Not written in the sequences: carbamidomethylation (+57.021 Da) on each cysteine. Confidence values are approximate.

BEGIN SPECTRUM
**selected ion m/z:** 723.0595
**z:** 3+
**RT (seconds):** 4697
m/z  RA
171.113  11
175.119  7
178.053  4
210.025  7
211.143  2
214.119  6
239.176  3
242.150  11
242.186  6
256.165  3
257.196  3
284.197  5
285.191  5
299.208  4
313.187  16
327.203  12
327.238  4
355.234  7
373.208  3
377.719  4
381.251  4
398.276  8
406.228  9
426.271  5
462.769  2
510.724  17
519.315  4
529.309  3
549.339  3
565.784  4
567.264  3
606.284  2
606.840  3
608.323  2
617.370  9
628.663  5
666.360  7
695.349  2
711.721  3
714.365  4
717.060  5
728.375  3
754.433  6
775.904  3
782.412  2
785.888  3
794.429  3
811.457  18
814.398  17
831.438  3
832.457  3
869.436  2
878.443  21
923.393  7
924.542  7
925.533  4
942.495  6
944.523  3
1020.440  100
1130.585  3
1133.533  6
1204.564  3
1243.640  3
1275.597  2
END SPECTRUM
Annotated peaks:
ion	m/z
b2	171.113
y1	175.119
b3	284.197
b6 2+	299.208
y6 2+	377.719
y7 2+	406.228
y8 2+	462.769
y9 2+	519.315
b10 2+	565.784
y5	617.370
y16 3+	628.663
y17 3+	666.360
precursor-H2O 3+	717.060
y12 2+	728.375
y6	754.433
b14 2+	775.904
y13 2+	785.888
y7-NH3	794.429
y7	811.457
y14 2+	814.398
y15-H2O 2+	869.436
y15 2+	878.443
y8	924.542
y16 2+	942.495
b11	1243.640
First choice: GILKKGDECELLGHSKNIR, high, 99%
Molecular formula: C92H159N29O29S
Monoisotopic mass: 2166.1579 Da
Mass error: -0.6 ppm
Share of listed intensity explained: 37%
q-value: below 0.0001
Protein match: Elongation factor Tu, mitochondrial (TUFM, P49411)
Protein positions: 285-303
Neutral mass: 2166.157 Da

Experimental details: The study's record names Homo sapiens and Mus musculus. Digest: trypsin. Acquisition instrument: Q Exactive.